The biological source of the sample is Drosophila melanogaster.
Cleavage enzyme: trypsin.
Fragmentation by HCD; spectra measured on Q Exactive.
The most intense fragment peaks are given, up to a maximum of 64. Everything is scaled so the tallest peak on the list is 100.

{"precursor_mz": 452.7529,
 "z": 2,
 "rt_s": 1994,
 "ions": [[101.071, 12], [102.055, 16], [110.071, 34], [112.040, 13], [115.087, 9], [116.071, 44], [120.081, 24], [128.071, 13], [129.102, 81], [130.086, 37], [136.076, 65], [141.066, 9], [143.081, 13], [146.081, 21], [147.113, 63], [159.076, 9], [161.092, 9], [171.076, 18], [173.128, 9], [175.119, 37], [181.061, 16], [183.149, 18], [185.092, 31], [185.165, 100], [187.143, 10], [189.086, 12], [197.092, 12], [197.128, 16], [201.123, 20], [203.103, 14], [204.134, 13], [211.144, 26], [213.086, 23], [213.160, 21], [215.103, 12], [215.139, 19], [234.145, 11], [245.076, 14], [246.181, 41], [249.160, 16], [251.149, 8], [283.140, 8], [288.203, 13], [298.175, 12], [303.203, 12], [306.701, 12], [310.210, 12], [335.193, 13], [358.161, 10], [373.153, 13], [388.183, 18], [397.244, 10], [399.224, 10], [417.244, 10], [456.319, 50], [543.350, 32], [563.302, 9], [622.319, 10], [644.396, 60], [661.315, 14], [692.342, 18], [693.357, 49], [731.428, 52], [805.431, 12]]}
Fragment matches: immonium E = 102.055 | y1-H2O = 129.102 | y1-NH3 = 130.086 | y1 = 147.113 | a2 = 185.165 | b2 = 213.160 | y2 = 234.145 | y3 = 335.193 | y5 = 563.302 | y6 = 692.342 | y7 = 805.431
First choice: VLEDITSK, probability 99%
Chemical formula: C39H69N9O15; Monoisotopic mass: 903.4913 Da; Precursor error: -0.1 ppm; Bonds covered: 6 of 7; From protein: Structural maintenance of chromosomes protein (glu, Q9U6I2); Protein's organism: Drosophila melanogaster; Neutral mass: 903.491 Da; Order not shown by the fragments: D4-I5